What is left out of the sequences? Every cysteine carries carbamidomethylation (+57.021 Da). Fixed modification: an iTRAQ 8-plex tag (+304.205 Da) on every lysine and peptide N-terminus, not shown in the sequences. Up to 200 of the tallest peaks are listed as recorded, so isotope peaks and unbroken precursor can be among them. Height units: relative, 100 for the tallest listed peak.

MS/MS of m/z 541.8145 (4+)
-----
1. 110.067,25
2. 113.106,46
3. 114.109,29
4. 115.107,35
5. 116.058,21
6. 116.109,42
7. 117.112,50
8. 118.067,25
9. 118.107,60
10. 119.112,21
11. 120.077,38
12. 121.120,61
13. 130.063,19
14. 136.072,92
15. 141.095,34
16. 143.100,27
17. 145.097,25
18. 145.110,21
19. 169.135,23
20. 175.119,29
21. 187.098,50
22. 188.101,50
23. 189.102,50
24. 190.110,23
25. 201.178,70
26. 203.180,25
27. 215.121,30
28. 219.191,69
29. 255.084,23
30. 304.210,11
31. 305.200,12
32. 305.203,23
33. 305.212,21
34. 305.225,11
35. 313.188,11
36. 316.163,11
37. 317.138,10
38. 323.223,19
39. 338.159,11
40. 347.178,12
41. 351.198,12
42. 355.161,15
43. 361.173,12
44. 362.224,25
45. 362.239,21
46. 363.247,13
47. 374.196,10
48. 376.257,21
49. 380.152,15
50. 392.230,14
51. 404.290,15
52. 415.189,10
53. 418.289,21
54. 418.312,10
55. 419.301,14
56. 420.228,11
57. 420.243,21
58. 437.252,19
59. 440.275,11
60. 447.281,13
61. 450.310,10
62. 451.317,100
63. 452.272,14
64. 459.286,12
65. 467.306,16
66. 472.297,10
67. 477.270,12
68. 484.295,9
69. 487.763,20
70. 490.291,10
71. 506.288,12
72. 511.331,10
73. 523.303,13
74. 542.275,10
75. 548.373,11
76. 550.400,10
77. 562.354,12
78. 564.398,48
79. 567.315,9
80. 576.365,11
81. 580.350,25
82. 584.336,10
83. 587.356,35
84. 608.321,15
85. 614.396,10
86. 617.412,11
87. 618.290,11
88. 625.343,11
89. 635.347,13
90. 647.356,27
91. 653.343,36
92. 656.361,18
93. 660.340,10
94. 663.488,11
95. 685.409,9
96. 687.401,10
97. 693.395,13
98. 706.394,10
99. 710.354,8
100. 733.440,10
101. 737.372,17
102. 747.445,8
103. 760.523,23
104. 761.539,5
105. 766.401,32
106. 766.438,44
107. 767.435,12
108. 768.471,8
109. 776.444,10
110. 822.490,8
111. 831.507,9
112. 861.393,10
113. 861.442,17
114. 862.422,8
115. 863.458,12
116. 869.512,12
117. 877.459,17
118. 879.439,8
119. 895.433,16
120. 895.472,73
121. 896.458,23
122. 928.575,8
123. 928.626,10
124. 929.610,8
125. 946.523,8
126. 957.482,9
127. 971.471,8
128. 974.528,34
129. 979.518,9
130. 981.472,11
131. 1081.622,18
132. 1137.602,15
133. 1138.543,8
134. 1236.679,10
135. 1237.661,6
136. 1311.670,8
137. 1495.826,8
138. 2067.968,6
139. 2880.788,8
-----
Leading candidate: GPQCNLYVPAPVLK, probability 90%
PTMs: only the fixed ones | Precursor mass error: -2.2 ppm | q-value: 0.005 | Observed mass: 2163.229 Da | Residues whose order the peaks leave open: C4-V8, P9-A10, P11-V12
Peak identities:
451.317: y1
121.120: reporter
118.107: reporter
117.112: reporter
564.398: y2
113.106: reporter
116.109: reporter
587.356: b3
115.107: reporter
114.109: reporter
760.523: y4
362.239: b1
119.112: reporter
305.212: tag ion
459.286: b2
928.626: y6
957.482: b6-NH3

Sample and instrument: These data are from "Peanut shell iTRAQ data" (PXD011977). Sample: Arachis hypogaea. The sample: run type: fraction series; material: shell; extract: high-pH reversed-phase peptide fraction; itraq channels: mixed treatment conditions. Peptides were generated by digestion with trypsin. What were the spectra measured on? TripleTOF 5600.